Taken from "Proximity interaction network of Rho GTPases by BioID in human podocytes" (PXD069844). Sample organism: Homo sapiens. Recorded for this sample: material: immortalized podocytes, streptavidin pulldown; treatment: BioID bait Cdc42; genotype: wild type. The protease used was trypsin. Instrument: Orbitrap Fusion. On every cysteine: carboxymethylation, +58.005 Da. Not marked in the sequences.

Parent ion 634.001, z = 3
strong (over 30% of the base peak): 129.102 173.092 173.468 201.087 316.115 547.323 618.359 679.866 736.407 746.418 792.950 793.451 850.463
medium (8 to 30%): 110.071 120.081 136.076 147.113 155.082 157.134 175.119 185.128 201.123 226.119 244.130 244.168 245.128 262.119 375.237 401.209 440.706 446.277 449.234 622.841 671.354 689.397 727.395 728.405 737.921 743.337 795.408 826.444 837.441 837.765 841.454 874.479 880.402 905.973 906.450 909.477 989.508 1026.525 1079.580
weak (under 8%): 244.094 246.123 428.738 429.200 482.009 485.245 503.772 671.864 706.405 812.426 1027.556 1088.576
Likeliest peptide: AEDLLNRVDQGAATALSR
Match confidence: firm
Formula: C78H134N26O29 | Theoretical neutral mass: 1898.9810 Da | Share of listed intensity explained: 71% | Bond coverage: 15 of 17 | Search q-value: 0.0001 | Protein's organism: Homo sapiens | Measured neutral mass: 1898.981 Da
Fragment annotation: 157.134 [int. AL-28], 173.092 [a2], 175.119 [y1], 185.128 [int. AL], 201.087 [b2], 201.123 [int. LS], 226.119 [int. AAT-18], 244.094 [int. DQ], 244.130 [int. AAT], 245.128 [y2-17], 316.115 [b3], 375.237 [y3], 428.738 [y9-18(2+)], 429.200 [b4], 446.277 [y4], 547.323 [y5], 618.359 [y6], 622.841 [y12(2+)], 671.354 [y13-17(2+)], 679.866 [y13(2+)], 689.397 [y7], 727.395 [y14-18(2+)], 728.405 [y8-18], 736.407 [y14(2+)], 746.418 [y8], 792.950 [y15(2+)], 793.451 [y15(2+)+i], 795.408 [b7-17], 812.426 [b7], 841.454 [y16-18(2+)], 850.463 [y16(2+)], 874.479 [y9], 905.973 [y17-18(2+)], 989.508 [y10], 1026.525 [b9], 1088.576 [y11]